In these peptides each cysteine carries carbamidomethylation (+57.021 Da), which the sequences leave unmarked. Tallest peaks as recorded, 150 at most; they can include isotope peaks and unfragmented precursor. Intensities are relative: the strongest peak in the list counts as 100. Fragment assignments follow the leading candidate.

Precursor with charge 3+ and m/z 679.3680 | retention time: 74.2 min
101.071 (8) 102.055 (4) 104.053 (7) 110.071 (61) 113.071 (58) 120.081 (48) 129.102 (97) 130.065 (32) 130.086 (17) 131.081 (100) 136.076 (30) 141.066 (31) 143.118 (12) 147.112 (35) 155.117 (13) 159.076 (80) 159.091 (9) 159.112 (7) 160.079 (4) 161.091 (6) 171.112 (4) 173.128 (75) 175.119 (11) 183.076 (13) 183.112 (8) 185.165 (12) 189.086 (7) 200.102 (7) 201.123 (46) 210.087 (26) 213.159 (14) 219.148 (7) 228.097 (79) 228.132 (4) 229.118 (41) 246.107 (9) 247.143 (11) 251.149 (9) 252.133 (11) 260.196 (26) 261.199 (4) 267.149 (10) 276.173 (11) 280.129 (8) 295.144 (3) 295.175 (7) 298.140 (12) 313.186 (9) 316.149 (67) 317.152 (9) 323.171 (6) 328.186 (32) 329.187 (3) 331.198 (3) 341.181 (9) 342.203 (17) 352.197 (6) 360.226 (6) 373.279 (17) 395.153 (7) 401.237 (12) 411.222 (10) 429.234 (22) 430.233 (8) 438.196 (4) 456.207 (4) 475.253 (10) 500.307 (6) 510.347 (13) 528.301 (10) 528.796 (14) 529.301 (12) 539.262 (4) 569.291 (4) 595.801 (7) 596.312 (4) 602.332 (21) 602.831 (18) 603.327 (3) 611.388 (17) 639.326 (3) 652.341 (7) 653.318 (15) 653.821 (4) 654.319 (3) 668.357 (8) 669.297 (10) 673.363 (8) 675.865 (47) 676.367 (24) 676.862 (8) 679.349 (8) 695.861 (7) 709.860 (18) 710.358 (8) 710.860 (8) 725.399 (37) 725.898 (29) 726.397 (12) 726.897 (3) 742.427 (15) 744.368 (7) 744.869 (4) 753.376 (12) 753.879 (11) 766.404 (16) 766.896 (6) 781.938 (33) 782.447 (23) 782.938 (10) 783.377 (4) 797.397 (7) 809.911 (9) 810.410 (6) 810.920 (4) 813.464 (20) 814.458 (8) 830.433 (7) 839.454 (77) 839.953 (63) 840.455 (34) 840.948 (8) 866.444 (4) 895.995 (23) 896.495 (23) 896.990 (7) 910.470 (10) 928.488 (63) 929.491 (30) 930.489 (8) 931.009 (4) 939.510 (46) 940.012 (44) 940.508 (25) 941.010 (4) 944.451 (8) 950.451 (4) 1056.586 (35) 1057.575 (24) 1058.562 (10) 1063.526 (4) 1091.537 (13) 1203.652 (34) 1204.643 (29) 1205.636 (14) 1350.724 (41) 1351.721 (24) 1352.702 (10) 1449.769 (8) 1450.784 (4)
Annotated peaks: 147.112 [y1] | 260.196 [y2] | 373.279 [y3] | 611.388 [y5] | 742.427 [y6] | 813.464 [y7] | 928.488 [y8] | 1056.586 [y9] | 528.796 [y9(2+)] | 1203.652 [y10] | 602.332 [y10(2+)] | 1350.724 [y11] | 675.865 [y11(2+)] | 725.399 [y12(2+)] | 781.938 [y13(2+)] | 839.454 [y14(2+)] | 895.995 [y15(2+)] | 939.510 [y16(2+)] | 159.076 [b2] | 246.107 [b3] | 129.102 [y1-18] | 130.086 [y1-17] | 141.066 [b2-18] | 228.097 [b3-18] | 341.181 [b4-18] | 456.207 [b5-18] | 569.291 [b6-18] | 668.357 [b7-18] | 639.326 [b12-17(2+)] | 131.081 [a2] | 673.363 [precursor-18(3+)] | 161.091 [int(TS-28)] | 173.128 [int(SL-28)] | 183.112 [int(SL-18)] | 185.165 [int(LV-28)] | 189.086 [int(TS)] | 201.123 [int(SL)] | 213.159 [int(LV)] | 219.148 [int(VF-28)] | 229.118 [int(LD)] | 247.143 [int(VF)] | 251.149 [int(HL)] | 267.149 [int(FF-28)] | 295.144 [int(FF)] | 298.140 [int(SLD-18)] | 316.149 [int(SLD)] | 328.186 [int(DLV)] | 342.203 [int(LDL)] | 352.197 [int(THL)] | 360.226 [int(LVF)] | 429.234 [int(SLDL)] | 475.253 [int(DLVF)] | 104.053 [imm(M)] | 110.071 [imm(H)] | 120.081 [imm(F)] | 160.079 [b2+i] | 261.199 [y2+i] | 317.152 [int(SLD)+i] | 329.187 [int(DLV)+i] | 430.233 [int(SLDL)+i] | 529.301 [y9(2+)+i] | 602.831 [y10(2+)+i] | 603.327 [y10(2+)+2i] | 676.367 [y11(2+)+i] | 676.862 [y11(2+)+2i] | 725.898 [y12(2+)+i] | 726.397 [y12(2+)+2i] | 726.897 [y12(2+)+3i] | 839.953 [y14(2+)+i] | 840.455 [y14(2+)+2i] | 896.495 [y15(2+)+i] | 896.990 [y15(2+)+2i] | 929.491 [y8+i] | 930.489 [y8+2i] | 940.012 [y16(2+)+i] | 940.508 [y16(2+)+2i] | 941.010 [y16(2+)+3i] | 1351.721 [y11+i]
Peptide call: GTSLDLVFFKDAMTHLIK (high, 99%)
Mods: none
Calculated monoisotopic mass: 2035.0812 Da
Mass error: +0.5 ppm
Intensity explained: 73%
Backbone bonds with an ion: 15 of 17
Protein: Dynein axonemal heavy chain 8 (DNAH8, Q96JB1)
Protein's organism: Homo sapiens
Measured neutral mass: 2035.082 Da
Order not fixed by the main ion series: G1-T2, T14-H15

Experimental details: Sample: Homo sapiens. Sample conditions: material: ejaculated spermatozoa. The digest was prepared with trypsin. Fragmented by HCD.